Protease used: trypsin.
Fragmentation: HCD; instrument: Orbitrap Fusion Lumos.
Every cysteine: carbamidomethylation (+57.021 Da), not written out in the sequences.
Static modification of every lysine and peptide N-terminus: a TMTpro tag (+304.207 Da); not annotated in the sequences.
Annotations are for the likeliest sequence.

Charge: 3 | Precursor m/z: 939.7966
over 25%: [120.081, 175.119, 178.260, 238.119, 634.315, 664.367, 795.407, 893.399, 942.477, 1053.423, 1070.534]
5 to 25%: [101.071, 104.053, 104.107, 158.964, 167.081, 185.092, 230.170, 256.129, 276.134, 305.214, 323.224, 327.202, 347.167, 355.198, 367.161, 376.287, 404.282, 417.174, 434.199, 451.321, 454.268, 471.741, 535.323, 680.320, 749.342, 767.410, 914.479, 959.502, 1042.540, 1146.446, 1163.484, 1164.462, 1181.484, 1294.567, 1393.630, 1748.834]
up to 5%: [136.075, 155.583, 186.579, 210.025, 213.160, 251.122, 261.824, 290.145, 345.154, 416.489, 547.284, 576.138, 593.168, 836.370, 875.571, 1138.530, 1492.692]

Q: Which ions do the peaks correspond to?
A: 795.407 [b4] | 1070.534 [b6] | 664.367 [b3] | 120.081 [F immonium] | 634.315 [y6] | 942.477 [b5] | 1053.423 [y10] | 238.119 [int PSA-H2O] | 893.399 [y9] | 175.119 [y1] | 1294.567 [y12] | 355.198 [int PSAV] | 1181.484 [y11] | 1393.630 [y13] | 167.081 [int PS-H2O] | 256.129 [int PSA] | 404.282 [b1] | 1164.462 [y11-NH3] | 276.134 [int FQ] | 305.214 [whole tag] | 434.199 [y4] | 535.323 [b2] | 104.053 [M immonium] | 914.479 [a5] | 185.092 [int PS] | 376.287 [a1] | 347.167 [y3] | 1042.540 [a6] | 749.342 [y7] | 417.174 [y4-NH3] | 101.071 [Q immonium] | 1163.484 [y11-H2O] | 767.410 [a4] | 454.268 [int PSAVV] | 547.284 [y5] | 836.370 [y8] | 290.145 [y2] | 213.160 [int VL] | 1492.692 [y14]

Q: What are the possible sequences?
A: VMEMFQPSAVVLQCGSDSLSGDR
Estimated confidence: 90%

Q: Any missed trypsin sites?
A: Count: 0.